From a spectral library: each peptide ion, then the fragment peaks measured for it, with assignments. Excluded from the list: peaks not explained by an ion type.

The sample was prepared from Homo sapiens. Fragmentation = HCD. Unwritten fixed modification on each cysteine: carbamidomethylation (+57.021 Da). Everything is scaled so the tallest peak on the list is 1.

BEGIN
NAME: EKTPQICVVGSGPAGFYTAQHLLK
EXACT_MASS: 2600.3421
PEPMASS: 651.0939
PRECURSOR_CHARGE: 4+
# M/Z Height assignment
101.071 0.172 imm. Q
102.055 0.073 a1
110.072 0.230 imm. H
120.081 1.000 imm. F
127.087 0.101 int. GP-CO
129.103 0.586 y1-H2O
130.086 0.152 y1-NH3
133.043 0.424 imm. C(cam)
136.076 0.345 imm. Y
141.103 0.139 int. PA-CO
147.113 0.300 y1
155.081 0.131 int. GP
157.097 0.107 int. VG
169.097 0.114 int. PA
171.150 0.123 int. VV-CO
198.124 0.081 int. PQ-CO
199.144 0.107 int. VV
223.156 0.228 int. HL-CO
226.119 0.600 int. PQ
232.112 0.274 int. CV-CO
240.134 0.212 b2-H2O
251.150 0.289 int. HL
258.146 0.087 b2
260.107 0.148 int. CV
260.197 0.222 y2
274.122 0.080 int. IC
283.140 0.104 int. GPAG
283.651 0.084 b5-H2O^2
339.202 0.152 int. PQI
359.188 0.092 b3
373.192 0.090 int. ICV
373.280 0.085 y3
420.206 0.079 b7-H2O^2
440.249 0.083 int. TPQI
510.339 0.204 y4
566.293 0.197 b5-H2O
584.304 0.110 b5
589.325 0.108 y10^2
638.394 0.078 y5
664.366 0.077 y12-H2O^2
673.367 0.379 y12^2
679.378 0.207 b6-H2O
697.392 0.112 b6
701.878 0.210 y13^2
709.440 0.190 y6
745.395 0.107 y14^2
764.896 0.077 y15-H2O^2
773.905 0.229 y15^2
810.485 0.368 y7
814.429 0.080 y16-H2O^2
823.442 0.154 y16^2
839.406 0.163 b7-H2O
857.422 0.137 b7
938.478 0.135 b8-H2O
939.465 0.082 b8-NH3
973.550 0.529 y8
1120.617 0.250 y9
1177.636 0.466 y10
1248.668 0.141 y11
1345.747 0.099 y12
END
Probability correct: 0.99

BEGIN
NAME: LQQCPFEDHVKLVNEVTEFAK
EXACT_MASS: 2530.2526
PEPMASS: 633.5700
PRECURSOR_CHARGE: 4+
# M/Z Height assignment
200.138 0.114 y2-H2O
201.123 0.085 y2-NH3
218.150 0.498 y2
225.123 0.554 b2-NH3
242.150 1.000 b2
330.165 0.079 int. EVT
343.161 0.129 int. VNE
365.219 0.654 y3
370.211 0.092 b3
374.172 0.090 int. PFE
382.136 0.082 int. EDH
489.198 0.231 int. PFED
494.261 0.233 y4
575.316 0.082 y10^2
595.308 0.977 y5
639.359 0.103 y11^2
668.016 0.126 y17^3
694.380 0.425 y6
725.321 0.411 int. PFEDHV
823.420 0.340 y7
937.464 0.621 y8
1001.519 0.449 y17^2
1002.019 0.624 y17^2 iso1
1036.534 0.449 y9
1075.507 0.265 b18-NH3^2
1132.598 0.117 y10-NH3
1149.605 0.259 y10
1277.720 0.470 y11
END
Probability correct: 0.99